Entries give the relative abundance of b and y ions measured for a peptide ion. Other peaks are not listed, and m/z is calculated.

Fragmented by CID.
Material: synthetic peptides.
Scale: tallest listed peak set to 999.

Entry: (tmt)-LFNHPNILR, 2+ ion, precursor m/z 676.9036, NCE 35
258.169 10 y4++
288.203 60 y2
343.254 240 b1
371.216 30 b4++
375.224 20 y6++
401.287 10 y3
419.742 30 b5++
476.764 260 b6++
490.323 999 b2
505.780 100 y8++
515.330 30 y4
533.306 280 b7++
589.848 280 b8++
604.366 370 b3
612.383 629 y5
741.424 579 b4
749.442 320 y6
838.477 20 b5
863.485 909 y7
952.520 80 b6
1010.553 609 y8
1065.604 60 b7
1178.688 519 b8

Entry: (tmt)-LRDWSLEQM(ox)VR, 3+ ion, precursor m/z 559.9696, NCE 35
307.695 999 b3++
549.281 333 y4
629.343 333 b8++
702.861 666 b9++
752.395 333 b10++

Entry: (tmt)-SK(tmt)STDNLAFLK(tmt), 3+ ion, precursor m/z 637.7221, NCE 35
337.734 10 b2++
376.276 250 y1
381.250 20 b3++
431.774 30 b4++
489.360 999 y2
546.308 559 b6++
602.851 500 b7++
707.465 300 y4
711.903 330 b9++
768.445 100 b10++
797.982 20 y10++
820.549 70 y5
934.592 260 y6
977.567 20 b5
1049.619 20 y7
1091.610 10 b6
1275.731 20 b8

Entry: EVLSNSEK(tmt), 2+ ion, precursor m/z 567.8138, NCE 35
229.118 230 b2
342.202 170 b3
353.700 80 y4++
376.276 999 y1
397.216 150 y5++
429.234 110 b4
453.758 769 y6++
503.293 40 y7++
505.318 729 y2
543.277 110 b5
592.350 969 y3
630.309 120 b6
706.393 629 y4
759.352 100 b7
793.425 879 y5
906.509 220 y6

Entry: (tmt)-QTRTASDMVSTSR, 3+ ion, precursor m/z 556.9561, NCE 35
175.119 50 y1
262.151 10 y2
308.192 70 b3++
358.229 60 b1
363.199 30 y3
394.235 30 b5++
437.751 40 b6++
441.703 20 y8++
450.231 180 y4
459.276 130 b2
477.221 40 y9++
495.264 999 b7++
527.745 30 y10++
549.299 100 y5
560.785 90 b8++
605.796 20 y11++
610.319 200 b9++
653.835 130 b10++
656.320 60 y12++
680.340 649 y6
704.359 70 b11++
716.425 20 b4
747.875 110 b12++
795.367 60 y7
882.399 60 y8
953.436 30 y9
989.521 10 b7
1054.483 30 y10
1120.562 10 b8

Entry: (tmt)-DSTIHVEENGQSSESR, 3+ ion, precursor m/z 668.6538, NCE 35
262.151 110 y2
345.197 50 b1
391.194 120 y3
392.214 859 b5++
432.229 20 b2
432.694 20 y8++
441.748 320 b6++
478.226 80 y4
497.215 40 y9++
506.269 539 b7++
533.277 150 b3
561.737 50 y10++
565.258 180 y5
570.790 440 b8++
611.271 70 y11++
627.812 230 b9++
646.361 999 b4
656.323 170 b10++
679.800 70 y12++
693.316 70 y6
720.352 150 b11++
736.342 20 y13++
750.338 200 y7
763.868 90 b12++
783.420 160 b5
786.866 20 y14++
807.384 20 b13++
830.382 40 y15++
864.381 300 y8
871.905 130 b14++
882.488 110 b6
915.421 90 b15++
993.423 220 y9
1011.531 20 b7
1122.466 340 y10
1221.534 120 y11

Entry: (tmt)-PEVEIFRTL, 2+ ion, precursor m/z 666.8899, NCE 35
233.150 50 y2
389.251 50 y3
389.727 20 y6++
439.261 10 y7++
456.266 440 b2
503.782 70 y8++
536.319 400 y4
550.819 999 b7++
555.334 220 b3
601.343 779 b8++
649.403 759 y5
684.377 579 b4
778.446 160 y6
797.461 410 b5
877.514 400 y7
944.529 210 b6
1006.557 70 y8

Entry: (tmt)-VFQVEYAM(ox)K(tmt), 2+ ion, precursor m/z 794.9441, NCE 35
329.239 807 b1
376.276 371 y1
476.307 435 b2
493.265 51 y6++
523.311 243 y2
594.348 346 y3
604.366 960 b3
630.828 26 y8++
703.434 948 b4
757.412 577 y4
832.477 999 b5
886.454 615 y5
985.523 487 y6
995.540 474 b6
1066.577 563 b7
1113.581 307 y7
1213.612 179 b8
1260.650 909 y8

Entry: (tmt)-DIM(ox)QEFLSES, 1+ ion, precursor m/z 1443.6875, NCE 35
458.281 149 b2
605.317 89 b3
733.375 119 b4
862.418 492 b5
1009.486 775 b6
1099.498 15 y9
1122.570 999 b7
1209.602 418 b8
1338.645 820 b9

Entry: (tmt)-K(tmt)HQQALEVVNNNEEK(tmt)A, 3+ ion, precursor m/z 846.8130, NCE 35
362.747 10 b2++
426.776 50 b3++
447.313 90 y2
490.806 120 b4++
526.324 190 b5++
573.801 30 y8++
576.355 90 y3
582.866 250 b6++
587.428 130 b1
623.335 10 y9++
647.388 999 b7++
687.857 80 y10++
696.922 939 b8++
705.398 80 y4
724.487 60 b2
744.399 120 y11++
746.456 529 b9++
779.917 20 y12++
803.477 340 b10++
819.441 170 y5
852.546 30 b3
860.499 120 b11++
917.520 180 b12++
933.484 160 y6
976.505 20 y15++
980.604 20 b4
982.042 80 b13++
1046.563 120 b14++
1047.527 400 y7
1051.641 20 b5
1146.595 240 y8
1164.725 20 b6
1245.664 90 y9
1293.768 20 b7
1374.706 50 y10
1392.836 30 b8
1487.790 20 y11
1491.905 20 b9
1558.827 10 y12

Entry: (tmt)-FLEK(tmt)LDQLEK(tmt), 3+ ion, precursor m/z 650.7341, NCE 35
376.276 110 y1
377.239 70 b1
488.815 80 b4++
490.323 50 b2
505.318 90 y2
545.357 80 b5++
602.871 999 b6++
618.402 80 y3
619.365 110 b3
666.900 190 b7++
723.442 90 b8++
730.940 120 y8++
746.461 400 y4
787.963 170 b9++
861.488 240 y5
974.572 30 y6
976.623 10 b4
1204.734 20 b6

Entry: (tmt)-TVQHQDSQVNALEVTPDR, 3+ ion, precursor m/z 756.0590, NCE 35
290.146 11 y2
331.218 125 b1
387.199 307 y3
412.235 238 b5++
430.286 114 b2
469.748 250 b6++
488.246 590 y4
507.764 34 y9++
513.264 250 b7++
557.299 91 y10++
558.345 227 b3
577.294 704 b8++
587.315 454 y5
621.328 45 y11++
626.828 613 b9++
664.844 45 y12++
683.849 704 b10++
695.404 375 b4
716.357 556 y6
719.368 999 b11++
722.357 91 y13++
775.910 193 b12++
786.387 68 y14++
823.462 79 b5
829.441 488 y7
840.431 885 b13++
854.916 182 y15++
889.965 511 b14++
900.479 216 y8
918.945 79 y16++
938.489 45 b6
940.489 182 b15++
968.480 23 y17++
989.016 11 b16++
1014.521 670 y9
1025.521 34 b7
1046.529 148 b17++
1113.590 227 y10
1153.580 114 b8
1241.648 68 y11
1328.680 91 y12
1437.728 23 b11
1443.707 68 y13
1550.812 23 b12
1836.883 11 y16

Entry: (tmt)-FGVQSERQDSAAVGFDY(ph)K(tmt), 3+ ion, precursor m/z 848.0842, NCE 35
367.670 10 y3++
376.276 230 y1
377.239 80 b1
434.260 40 b2
441.204 20 y4++
469.715 20 y5++
517.285 90 b7++
519.249 40 y6++
533.328 40 b3
554.768 20 y7++
581.314 90 b8++
590.286 60 y8++
619.305 350 y2
633.802 40 y9++
638.828 999 b9++
661.387 110 b4
682.344 110 b10++
691.316 80 y10++
717.862 250 b11++
734.332 160 y3
748.419 110 b5
753.381 500 b12++
755.345 60 y11++
802.915 280 b13++
831.426 230 b14++
833.395 280 y12++
877.462 120 b6
881.401 100 y4
897.917 60 y13++
904.960 110 b15++
938.422 390 y5
941.433 60 y14++
962.474 699 b16++
1005.462 20 y15++
1033.563 40 b7
1037.491 130 y6
1054.996 40 y16++
1083.507 120 y17++
1108.528 130 y7
1161.621 50 b8
1179.565 70 y8
1266.597 260 y9
1276.648 50 b9
1363.680 20 b10
1381.624 20 y10
1434.718 20 b11
1505.755 20 b12
1604.823 10 b13

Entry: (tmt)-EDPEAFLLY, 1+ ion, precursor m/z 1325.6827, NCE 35
474.240 490 b2
571.292 10 b3
700.335 170 b4
771.372 220 b5
852.450 80 y7
918.441 529 b6
1031.525 859 b7
1144.609 999 b8